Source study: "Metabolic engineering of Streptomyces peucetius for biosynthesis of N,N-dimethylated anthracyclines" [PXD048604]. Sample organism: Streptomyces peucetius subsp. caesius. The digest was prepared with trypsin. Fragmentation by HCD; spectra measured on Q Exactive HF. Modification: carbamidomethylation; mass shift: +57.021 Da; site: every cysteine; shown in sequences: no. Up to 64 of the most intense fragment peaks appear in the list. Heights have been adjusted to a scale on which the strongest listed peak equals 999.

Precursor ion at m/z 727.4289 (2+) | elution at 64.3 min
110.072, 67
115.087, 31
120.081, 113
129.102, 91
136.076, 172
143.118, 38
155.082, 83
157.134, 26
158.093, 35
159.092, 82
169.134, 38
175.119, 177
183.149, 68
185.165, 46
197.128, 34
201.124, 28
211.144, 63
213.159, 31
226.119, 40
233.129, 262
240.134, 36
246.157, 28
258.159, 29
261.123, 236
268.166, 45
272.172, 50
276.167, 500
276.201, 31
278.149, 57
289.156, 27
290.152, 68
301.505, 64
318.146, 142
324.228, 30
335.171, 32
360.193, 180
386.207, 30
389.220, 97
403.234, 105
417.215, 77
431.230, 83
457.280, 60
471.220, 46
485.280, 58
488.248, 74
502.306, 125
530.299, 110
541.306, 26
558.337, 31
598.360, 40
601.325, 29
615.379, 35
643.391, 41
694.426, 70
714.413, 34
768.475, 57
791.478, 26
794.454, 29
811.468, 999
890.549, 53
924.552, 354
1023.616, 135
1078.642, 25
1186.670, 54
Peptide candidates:
1. LGPYVLPLLPDTR (0.99)
Elemental formula: C69H112N16O18
Precursor error: +6.3 ppm
Bonds covered: 9 of 12
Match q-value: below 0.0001
Measured neutral mass: 1452.843 Da
Residues whose order the peaks leave open: L1-P3, P10-D11
Matched peaks:
110.072, 67 = n/a
115.087, 31 = n/a
120.081, 113 = n/a
129.102, 91 = n/a
136.076, 172 = immonium Y
143.118, 38 = a2
155.082, 83 = GP internal
157.134, 26 = n/a
158.093, 35 = y1-NH3
159.092, 82 = n/a
169.134, 38 = n/a
175.119, 177 = y1
183.149, 68 = LP-CO internal
185.165, 46 = VL-CO internal
197.128, 34 = n/a
201.124, 28 = n/a
211.144, 63 = LP internal
213.159, 31 = VL internal
226.119, 40 = n/a
233.129, 262 = PY-CO internal
240.134, 36 = n/a
246.157, 28 = n/a
258.159, 29 = y2-H2O
261.123, 236 = PY internal
268.166, 45 = b3
272.172, 50 = n/a
276.167, 500 = y2
276.201, 31 = n/a
278.149, 57 = n/a
289.156, 27 = n/a
290.152, 68 = n/a
301.505, 64 = n/a
318.146, 142 = GPY internal
324.228, 30 = LPL internal
335.171, 32 = n/a
360.193, 180 = PYV internal
386.207, 30 = n/a
389.220, 97 = n/a
403.234, 105 = a4
417.215, 77 = GPYV internal
431.230, 83 = b4
457.280, 60 = n/a
471.220, 46 = y4-NH3
485.280, 58 = n/a
488.248, 74 = y4
502.306, 125 = a5
530.299, 110 = b5
541.306, 26 = n/a
558.337, 31 = n/a
598.360, 40 = n/a
601.325, 29 = y5
615.379, 35 = n/a
643.391, 41 = b6
694.426, 70 = n/a
714.413, 34 = y6
768.475, 57 = n/a
791.478, 26 = n/a
794.454, 29 = n/a
811.468, 999 = y7
890.549, 53 = n/a
924.552, 354 = y8
1023.616, 135 = y9
1078.642, 25 = n/a
1186.670, 54 = y10